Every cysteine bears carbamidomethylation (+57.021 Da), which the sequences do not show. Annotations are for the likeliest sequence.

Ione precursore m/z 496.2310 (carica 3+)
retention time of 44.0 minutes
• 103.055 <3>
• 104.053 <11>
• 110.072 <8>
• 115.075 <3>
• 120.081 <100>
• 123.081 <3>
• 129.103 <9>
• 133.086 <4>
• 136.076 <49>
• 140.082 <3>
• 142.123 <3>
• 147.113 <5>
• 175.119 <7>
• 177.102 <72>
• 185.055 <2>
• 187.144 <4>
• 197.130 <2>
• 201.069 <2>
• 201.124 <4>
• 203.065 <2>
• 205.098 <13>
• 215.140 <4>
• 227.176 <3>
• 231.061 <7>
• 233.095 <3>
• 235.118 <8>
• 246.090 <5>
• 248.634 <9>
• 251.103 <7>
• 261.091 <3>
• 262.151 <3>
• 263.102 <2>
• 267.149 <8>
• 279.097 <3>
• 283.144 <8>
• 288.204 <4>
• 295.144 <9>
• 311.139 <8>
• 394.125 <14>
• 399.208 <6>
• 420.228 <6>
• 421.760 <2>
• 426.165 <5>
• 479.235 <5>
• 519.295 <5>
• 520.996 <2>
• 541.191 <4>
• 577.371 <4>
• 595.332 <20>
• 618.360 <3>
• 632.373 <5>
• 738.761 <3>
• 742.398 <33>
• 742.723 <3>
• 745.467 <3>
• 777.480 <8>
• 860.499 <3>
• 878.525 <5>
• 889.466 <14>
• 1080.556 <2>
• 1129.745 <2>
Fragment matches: 175.12 (y1) | 262.15 (y2) | 399.21 (y3) | 248.63 (y4++) | 595.33 (y5) | 742.40 (y6) | 889.47 (y7) | 205.10 (b2) | 479.24 (y4-NH3) | 177.10 (a2) | 197.13 (VP internal) | 203.07 (DD-CO internal) | 231.06 (DD internal) | 235.12 (PH internal) | 251.10 (DY-CO internal) | 263.10 (FD internal) | 267.15 (FF-CO internal) | 279.10 (DY internal) | 283.14 (YF-CO internal) | 295.14 (FF internal) | 311.14 (YF internal) | 394.13 (DDY internal) | 426.17 (DYF internal) | 541.19 (FDDY internal) | 110.07 (imm(H)) | 120.08 (imm(F)) | 136.08 (imm(Y))
First choice: GFDDYFFVPHSR
How sure: firm
Other contenders: n/a
PTMs: none; Chemical formula: C71H91N17O19; Theoretical neutral mass: 1485.6677 Da; Share of listed intensity explained: 76%; Bonds covered: 8 of 11; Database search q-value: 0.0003; Residues whose order the peaks leave open: G1-F2, D3-Y5

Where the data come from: The study's record names Anaerostipes caccae and Pseudoramibacter alactolyticus. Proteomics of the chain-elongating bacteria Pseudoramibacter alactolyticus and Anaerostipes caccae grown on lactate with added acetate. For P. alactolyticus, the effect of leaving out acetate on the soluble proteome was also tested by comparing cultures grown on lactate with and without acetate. Sample details: material: cells; time: mid-exponential phase. Cleaved with trypsin. The instrument in this experiment was Q Exactive; ions were fragmented by HCD.